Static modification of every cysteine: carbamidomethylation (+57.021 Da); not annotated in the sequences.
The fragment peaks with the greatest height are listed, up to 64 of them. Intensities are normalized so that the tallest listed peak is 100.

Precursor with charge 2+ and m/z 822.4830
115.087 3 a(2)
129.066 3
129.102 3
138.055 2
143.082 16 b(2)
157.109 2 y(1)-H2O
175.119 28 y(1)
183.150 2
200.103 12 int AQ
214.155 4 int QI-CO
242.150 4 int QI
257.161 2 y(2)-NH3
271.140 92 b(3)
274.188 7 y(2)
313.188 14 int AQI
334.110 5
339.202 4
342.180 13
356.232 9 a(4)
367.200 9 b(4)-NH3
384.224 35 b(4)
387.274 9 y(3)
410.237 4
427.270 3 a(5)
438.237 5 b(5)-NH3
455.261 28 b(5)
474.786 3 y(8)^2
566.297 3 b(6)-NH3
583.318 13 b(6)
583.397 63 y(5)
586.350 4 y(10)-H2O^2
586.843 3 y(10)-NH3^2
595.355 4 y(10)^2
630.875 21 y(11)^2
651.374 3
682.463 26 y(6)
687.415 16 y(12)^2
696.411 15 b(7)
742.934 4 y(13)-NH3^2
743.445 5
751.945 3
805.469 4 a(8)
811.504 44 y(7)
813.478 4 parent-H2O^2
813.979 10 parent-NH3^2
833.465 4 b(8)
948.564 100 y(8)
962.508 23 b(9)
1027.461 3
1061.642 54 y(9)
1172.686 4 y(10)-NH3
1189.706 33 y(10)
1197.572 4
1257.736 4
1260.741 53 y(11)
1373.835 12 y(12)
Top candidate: AAQIAQLHEVPVIVR
Probability correct: 0.99
Modified residues: none
Elemental formula: C74H126N22O20
Calculated monoisotopic mass: 1642.9519 Da
Precursor error: -0.3 ppm
Bonds covered: 12 of 14
From protein: ParB-like partition protein (Pden_0007, A1AXY0)
Location: 96-110
Observed mass: 1642.951 Da

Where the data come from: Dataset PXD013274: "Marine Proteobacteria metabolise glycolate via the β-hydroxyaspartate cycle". Sampled organism(s): Paracoccus denitrificans PD1222. Experimental condition: strain: PD1222; material: cells; time: mid-exponential phase; extract: SDS lysate, tryptic peptides (SP3). The proteins underwent trypsin digestion. MS instrument: Q Exactive.